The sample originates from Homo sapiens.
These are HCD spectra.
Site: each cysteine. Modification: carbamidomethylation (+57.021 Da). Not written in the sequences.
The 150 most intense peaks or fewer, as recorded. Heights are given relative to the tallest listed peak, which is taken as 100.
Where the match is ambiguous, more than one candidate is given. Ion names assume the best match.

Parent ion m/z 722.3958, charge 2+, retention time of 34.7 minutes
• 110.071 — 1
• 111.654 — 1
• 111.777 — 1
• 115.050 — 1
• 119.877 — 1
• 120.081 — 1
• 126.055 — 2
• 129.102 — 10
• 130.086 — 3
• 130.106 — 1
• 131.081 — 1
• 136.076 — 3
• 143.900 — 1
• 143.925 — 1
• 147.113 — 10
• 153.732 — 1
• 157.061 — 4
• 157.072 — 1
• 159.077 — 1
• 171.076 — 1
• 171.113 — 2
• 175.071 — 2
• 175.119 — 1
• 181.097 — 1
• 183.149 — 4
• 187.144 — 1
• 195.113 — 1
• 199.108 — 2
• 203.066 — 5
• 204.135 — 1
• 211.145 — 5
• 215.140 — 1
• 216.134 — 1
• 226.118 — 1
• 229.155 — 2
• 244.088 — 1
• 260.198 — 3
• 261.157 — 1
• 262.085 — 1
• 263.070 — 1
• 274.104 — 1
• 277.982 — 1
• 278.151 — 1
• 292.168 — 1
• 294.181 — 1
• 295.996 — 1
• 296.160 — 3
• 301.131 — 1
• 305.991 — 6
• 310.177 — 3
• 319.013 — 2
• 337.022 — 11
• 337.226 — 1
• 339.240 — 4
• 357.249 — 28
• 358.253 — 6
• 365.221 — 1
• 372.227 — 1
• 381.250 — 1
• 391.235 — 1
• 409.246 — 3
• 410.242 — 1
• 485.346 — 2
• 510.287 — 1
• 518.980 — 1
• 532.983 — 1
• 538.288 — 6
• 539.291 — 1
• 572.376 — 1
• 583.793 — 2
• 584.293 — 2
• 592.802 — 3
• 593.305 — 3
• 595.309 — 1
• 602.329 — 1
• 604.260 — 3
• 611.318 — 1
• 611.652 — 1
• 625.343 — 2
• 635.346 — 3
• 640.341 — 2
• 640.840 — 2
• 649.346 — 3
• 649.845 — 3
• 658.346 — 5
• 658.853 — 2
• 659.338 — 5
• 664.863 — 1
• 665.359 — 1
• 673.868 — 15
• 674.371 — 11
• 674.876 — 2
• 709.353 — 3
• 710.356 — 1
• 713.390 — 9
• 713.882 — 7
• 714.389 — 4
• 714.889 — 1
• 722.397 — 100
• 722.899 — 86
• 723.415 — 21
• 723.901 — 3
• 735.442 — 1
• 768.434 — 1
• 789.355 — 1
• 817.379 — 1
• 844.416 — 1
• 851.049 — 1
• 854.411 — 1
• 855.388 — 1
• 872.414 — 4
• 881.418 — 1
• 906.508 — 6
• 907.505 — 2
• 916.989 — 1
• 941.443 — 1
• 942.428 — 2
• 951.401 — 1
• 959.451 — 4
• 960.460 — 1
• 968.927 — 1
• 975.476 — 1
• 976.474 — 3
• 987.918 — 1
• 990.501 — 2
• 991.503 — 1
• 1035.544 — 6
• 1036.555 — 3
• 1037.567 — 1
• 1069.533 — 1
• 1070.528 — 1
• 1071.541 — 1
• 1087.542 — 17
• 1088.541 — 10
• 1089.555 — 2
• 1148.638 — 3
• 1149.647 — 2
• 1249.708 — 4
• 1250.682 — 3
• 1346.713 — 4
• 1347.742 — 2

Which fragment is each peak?
y1 +K = 147.113, y2 +L = 260.198, y3 +P = 357.249, y4 +K = 485.346, y5 +S = 572.376, y6 +Y = 735.442, y8 +GN = 906.508, y9 +E = 1035.544, y10 +L = 1148.638, y11^2 +T = 625.343, y12^2 +P = 673.868, b2 +PP = 195.113, b3 +T = 296.160, b4 +L = 409.246, b5 +E = 538.288, b6 +G = 595.309, b7 +N = 709.353, b8 +Y = 872.414, b9 +S = 959.451, b10 +K = 1087.542, b11^2 +P = 592.802, b12^2 +L = 649.346, y1-H2O = 129.102, y1-NH3 = 130.086, y3-H2O = 339.240, y12-H2O^2 = 664.863, y12-NH3^2 = 665.359, b3-H2O = 278.151, b4-H2O = 391.235, b8-H2O = 854.411, b8-NH3 = 855.388, b9-H2O = 941.443, b9-NH3 = 942.428, b10-H2O = 1069.533, b10-NH3 = 1070.528, b11-H2O^2 = 583.793, b12-H2O^2 = 640.341, a4 = 381.250, a8 = 844.416, parent-H2O^2 = 713.390, parent-NH3^2 = 713.882, parent^2 = 722.397, PT-CO internal = 171.113, PT-H2O internal = 181.097, PL-CO internal = 183.149, TL-CO internal = 187.144, PT internal = 199.108, PL internal = 211.145, TL internal = 215.140, SK internal = 216.134, immonium Y = 136.076, y1-H2O+i = 130.106, y3+i = 358.253, b5+i = 539.291, b11-H2O^2+i = 584.293, b11^2+i = 593.305, b12-H2O^2+i = 640.840, b12^2+i = 649.845, y12^2+i = 674.371, y12^2+2i = 674.876, b7+i = 710.356, parent-NH3^2+i = 714.389, parent-NH3^2+2i = 714.889, parent^2+i = 722.899, y8+i = 907.505, b9+i = 960.460, y9+i = 1036.555, y9+2i = 1037.567, b10-NH3+i = 1071.541, b10+i = 1088.541, y10+i = 1149.647

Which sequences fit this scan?
PPTLEGNYSKPLK, probability 99%

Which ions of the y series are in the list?
y1, y2, y3, y4, y5, y6, y8, y9, y10, y11 and y12.

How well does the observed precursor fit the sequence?
Theory gives m/z 722.3957; the error is then +0.1 ppm.

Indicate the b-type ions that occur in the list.
b2, b3, b4, b5, b6, b7, b8, b9, b10, b11 and b12.